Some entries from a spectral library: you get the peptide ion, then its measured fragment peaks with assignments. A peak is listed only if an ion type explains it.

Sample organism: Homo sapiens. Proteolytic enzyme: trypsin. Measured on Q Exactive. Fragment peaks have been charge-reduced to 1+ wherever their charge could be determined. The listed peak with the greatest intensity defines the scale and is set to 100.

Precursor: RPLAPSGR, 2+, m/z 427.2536
157.107 3 y1-H2O
158.092 1 y1-NH3
175.118 4 y1
416.223 1 y4
438.281 3 b4
487.261 1 y5
600.343 1 y6
679.384 1 b7
697.398 13 y7
853.498 100 parent
Confidence: confident